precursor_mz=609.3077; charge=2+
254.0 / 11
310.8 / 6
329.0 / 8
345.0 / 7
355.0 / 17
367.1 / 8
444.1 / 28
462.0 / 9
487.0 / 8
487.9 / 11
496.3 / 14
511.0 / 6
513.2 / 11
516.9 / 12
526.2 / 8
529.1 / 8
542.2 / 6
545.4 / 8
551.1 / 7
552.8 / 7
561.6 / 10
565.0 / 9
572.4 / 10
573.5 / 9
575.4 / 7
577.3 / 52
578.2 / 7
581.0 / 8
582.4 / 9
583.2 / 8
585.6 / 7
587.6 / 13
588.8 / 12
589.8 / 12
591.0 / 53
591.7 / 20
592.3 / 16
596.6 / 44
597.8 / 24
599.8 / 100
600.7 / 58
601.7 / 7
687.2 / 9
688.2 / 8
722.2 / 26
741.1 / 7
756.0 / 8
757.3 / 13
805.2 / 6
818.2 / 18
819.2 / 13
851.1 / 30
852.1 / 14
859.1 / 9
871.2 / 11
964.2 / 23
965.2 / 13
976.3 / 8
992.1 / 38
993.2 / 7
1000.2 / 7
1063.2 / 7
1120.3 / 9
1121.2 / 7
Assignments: y(4) = 462.0, y(6) = 722.2, y(7) = 851.1, y(8) = 964.2, y(9) = 1063.2, y(10) = 1120.3, b(3) = 254.0, b(4) = 367.1, b(7) = 756.0, b(8) = 871.2, b(9) = 1000.2, y(3)-H2O = 329.0, y(4)-H2O = 444.1, y(7) isotope = 852.1, y(8) isotope = 965.2, y(10) isotope = 1121.2
Shortlist:
1. PGVLELM(+15.99)DEAK (very high)
Mods: oxidation on M7 | Calculated monoisotopic mass: 1216.6009 Da | Precursor error: -0.1 ppm | Share of listed intensity explained: 22% | Backbone bonds with an ion: 8 of 10 | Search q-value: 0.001 | Protein: Haloacid dehalogenase-like hydrolase domain-containing protein (KP509_13G097400, A0A8T2TNR3) | Position in protein: 194-204 | Measured neutral mass: 1216.601 Da | Residues whose order the peaks leave open: L6-M7, A10-K11

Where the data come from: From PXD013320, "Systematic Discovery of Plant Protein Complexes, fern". The sample derives from Ceratopteris richardii. Recorded for this sample: run type: fraction series; material: frond extract; extract: native extract, size exclusion chromatography. Digestion: trypsin. These spectra were measured on Orbitrap Fusion. Expect fragment mass errors of up to 0.5 m/z.